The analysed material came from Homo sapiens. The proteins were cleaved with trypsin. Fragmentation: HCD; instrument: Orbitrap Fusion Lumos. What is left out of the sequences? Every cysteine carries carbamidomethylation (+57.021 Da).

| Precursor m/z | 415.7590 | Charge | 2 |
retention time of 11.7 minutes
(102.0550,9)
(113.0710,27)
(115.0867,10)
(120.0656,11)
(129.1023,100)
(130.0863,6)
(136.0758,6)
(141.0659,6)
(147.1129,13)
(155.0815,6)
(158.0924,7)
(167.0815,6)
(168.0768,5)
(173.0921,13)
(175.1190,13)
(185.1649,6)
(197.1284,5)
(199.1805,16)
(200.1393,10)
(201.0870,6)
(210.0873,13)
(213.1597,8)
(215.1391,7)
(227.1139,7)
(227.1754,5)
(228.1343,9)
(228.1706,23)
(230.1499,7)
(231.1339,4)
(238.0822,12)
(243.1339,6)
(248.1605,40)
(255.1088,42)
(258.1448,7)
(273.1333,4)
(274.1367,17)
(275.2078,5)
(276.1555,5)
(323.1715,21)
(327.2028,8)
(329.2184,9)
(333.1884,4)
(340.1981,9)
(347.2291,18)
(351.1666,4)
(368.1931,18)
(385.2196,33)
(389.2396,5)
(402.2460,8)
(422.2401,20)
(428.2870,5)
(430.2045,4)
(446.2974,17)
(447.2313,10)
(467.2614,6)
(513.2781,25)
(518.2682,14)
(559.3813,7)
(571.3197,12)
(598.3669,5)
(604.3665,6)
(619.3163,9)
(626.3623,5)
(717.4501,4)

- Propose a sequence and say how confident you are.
  RDLVLSK
Chance of being right: 95%
Lower-ranked matches: none

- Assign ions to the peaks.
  {"147.11": "y1 +K", "347.23": "y3 +LS", "446.30": "y4 +V", "559.38": "y5 +L", "385.22": "b3 +RDL", "129.10": "y1-18", "130.09": "y1-17", "329.22": "y3-18", "428.29": "y4-18", "215.14": "y4-17(2+)", "255.11": "b2-17", "368.19": "b3-17", "467.26": "b4-17"}

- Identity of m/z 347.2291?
  The identity of the m/z 347.2291 peak is y3: the last 3 residues (LSK), charge 1+.

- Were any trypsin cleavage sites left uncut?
  The enzyme failed to cut after R1, giving a count of 1.